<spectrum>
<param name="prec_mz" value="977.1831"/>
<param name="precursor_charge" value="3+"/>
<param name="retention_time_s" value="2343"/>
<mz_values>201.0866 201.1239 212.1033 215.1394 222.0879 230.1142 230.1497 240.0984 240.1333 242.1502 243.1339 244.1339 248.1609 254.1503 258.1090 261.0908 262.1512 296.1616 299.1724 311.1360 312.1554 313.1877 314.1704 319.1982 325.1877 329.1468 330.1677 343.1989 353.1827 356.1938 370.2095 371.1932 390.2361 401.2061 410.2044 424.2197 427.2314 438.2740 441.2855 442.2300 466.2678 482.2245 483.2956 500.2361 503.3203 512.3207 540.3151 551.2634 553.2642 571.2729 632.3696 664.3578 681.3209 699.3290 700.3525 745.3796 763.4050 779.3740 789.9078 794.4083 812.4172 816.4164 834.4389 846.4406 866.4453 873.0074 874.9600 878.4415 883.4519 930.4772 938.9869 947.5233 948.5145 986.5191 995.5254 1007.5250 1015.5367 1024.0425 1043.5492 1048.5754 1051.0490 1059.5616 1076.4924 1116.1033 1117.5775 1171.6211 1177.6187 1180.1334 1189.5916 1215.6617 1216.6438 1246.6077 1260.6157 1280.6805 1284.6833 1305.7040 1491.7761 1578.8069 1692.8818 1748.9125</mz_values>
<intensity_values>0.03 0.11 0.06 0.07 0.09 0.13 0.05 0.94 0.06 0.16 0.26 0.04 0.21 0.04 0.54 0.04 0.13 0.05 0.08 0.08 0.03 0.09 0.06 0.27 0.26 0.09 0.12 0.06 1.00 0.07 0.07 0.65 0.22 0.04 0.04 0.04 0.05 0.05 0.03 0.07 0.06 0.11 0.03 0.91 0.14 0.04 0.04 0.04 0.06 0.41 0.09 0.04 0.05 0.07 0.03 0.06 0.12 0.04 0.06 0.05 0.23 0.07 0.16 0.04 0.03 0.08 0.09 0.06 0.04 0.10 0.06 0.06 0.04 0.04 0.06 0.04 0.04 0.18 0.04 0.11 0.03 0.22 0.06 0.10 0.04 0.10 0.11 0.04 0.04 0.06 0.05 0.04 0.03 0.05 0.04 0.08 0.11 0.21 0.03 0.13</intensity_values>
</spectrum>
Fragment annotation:
248.16  y(2) +TK
319.20  y(3) +A
390.24  y(4) +A
503.32  y(5) +L
763.41  y(7) +ME
834.44  y(8) +A
947.52  y(9) +L
1048.58  y(10) +T
1177.62  y(11) +E
1305.70  y(12) +K
1491.78  y(14) +GE
1578.81  y(15) +S
789.91  y(15)++
1748.91  y(17) +GI
874.96  y(17)++
938.99  y(18)++ +Q
995.53  y(19)++ +L
1024.04  y(20)++ +G
1059.56  y(21)++ +A
1116.10  y(22)++ +L
1180.13  y(23)++ +Q
1215.66  y(24)++ +A
258.11  b(3) +(+27.99)-AAS
371.19  b(4) +L
500.24  b(5) +E
571.27  b(6) +A
699.33  b(7) +Q
812.42  b(8) +L
883.45  b(9) +A
230.15  y(2)-H2O
866.45  y(17)-NH3++
930.48  y(18)-NH3++
986.52  y(19)-H2O++
1015.54  y(20)-NH3++
1051.05  y(21)-NH3++
1171.62  y(23)-NH3++
240.10  b(3)-H2O
353.18  b(4)-H2O
482.22  b(5)-H2O
553.26  b(6)-H2O
681.32  b(7)-H2O
794.41  b(8)-H2O
230.11  a(3)
343.20  a(4)
201.09  internal-EA
201.12  internal-SL
215.14  internal-TL
242.15  internal-QL
243.13  internal-LE
261.09  internal-ME
296.16  internal-LEA-H2O
299.17  internal-GLQ
311.14  internal-EAQ-H2O
312.16  internal-SLE-H2O
313.19  internal-AQL
314.17  internal-LEA
329.15  internal-EAQ
330.17  internal-SLE
356.19  internal-GLQG
370.21  internal-QLAG
401.21  internal-ASLE
442.23  internal-LEAQ
Rank 1: (+27.99)-AASLEAQLAGLQGISGEKETLAMELAATK
P(correct): 0.90
Modified residues: formylation on the N-terminus
Precursor error: +5.5 ppm
Source protein: Putative Outer membrane protein, OmpA/MotB family (NITMOv2_0198, A0A0K2G6R5)
Residues the ladder does not order: A1-S3, G13-I14, G16-E17, M23-E24, T28-K29

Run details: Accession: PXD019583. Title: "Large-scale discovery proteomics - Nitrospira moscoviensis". Species of origin: Nitrospira moscoviensis. Sample details: strain: M-1; genome: NZ_CP011801.1; material: cells; medium: NOB mineral salts medium with nitrite; setting: membrane bioreactor, steady state; extract: membrane protein fraction (DDM solubilised). Proteins were digested with trypsin. The experiment used Q Exactive as its mass spectrometer.